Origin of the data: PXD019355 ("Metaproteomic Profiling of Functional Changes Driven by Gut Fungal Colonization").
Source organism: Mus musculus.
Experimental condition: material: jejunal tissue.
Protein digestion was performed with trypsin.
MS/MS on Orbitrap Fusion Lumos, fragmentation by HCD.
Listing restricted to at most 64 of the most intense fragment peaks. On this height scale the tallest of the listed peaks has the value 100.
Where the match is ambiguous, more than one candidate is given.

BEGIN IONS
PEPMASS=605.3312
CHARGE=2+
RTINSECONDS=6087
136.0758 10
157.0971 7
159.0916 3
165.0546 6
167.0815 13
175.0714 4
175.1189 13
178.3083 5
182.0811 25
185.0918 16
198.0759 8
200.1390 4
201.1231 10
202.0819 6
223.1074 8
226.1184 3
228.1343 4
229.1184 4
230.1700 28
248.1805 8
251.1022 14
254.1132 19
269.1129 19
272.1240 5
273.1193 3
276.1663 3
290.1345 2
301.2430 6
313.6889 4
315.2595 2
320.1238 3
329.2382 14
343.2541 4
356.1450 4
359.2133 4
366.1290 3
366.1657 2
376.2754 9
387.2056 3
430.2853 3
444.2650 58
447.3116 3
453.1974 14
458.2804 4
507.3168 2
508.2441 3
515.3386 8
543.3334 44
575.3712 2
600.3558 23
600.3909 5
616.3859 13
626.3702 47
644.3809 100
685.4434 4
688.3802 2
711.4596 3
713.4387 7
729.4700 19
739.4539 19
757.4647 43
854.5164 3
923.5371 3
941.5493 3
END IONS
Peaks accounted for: 182.08 [y_1], 269.11 [y_2], 356.15 [y_3], 453.20 [y_4], 329.24 [b_1], 444.27 [b_2], 543.33 [b_3], 644.38 [b_4], 757.46 [b_5], 854.52 [b_6], 941.55 [b_7], 251.10 [y_2-H2O], 626.37 [b_4-H2O], 739.45 [b_5-H2O], 923.54 [b_7-H2O], 301.24 [a_1], 515.34 [a_3], 616.39 [a_4], 729.47 [a_5], 157.10 [int PS-CO], 167.08 [int PS-H2O], 175.07 [int SS], 185.09 [int PS], 201.12 [int VT], 254.11 [int PSS-H2O], 272.12 [int PSS], 136.08 [imm. Y], 230.17 [tag ion]
Leading candidate: (tmt)-VDVTLPSSY, 99%
Molecular formula: C52[13C]4H89N10[15N]O18; Calculated mass: 1208.6492 Da; Error: -1.1 ppm; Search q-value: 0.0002; From protein: Mucin-2 (Fcgbp, E9Q9C6); Residues: 1379-1387; Specificity: one end was not made by the enzyme; Residues the ladder does not order: none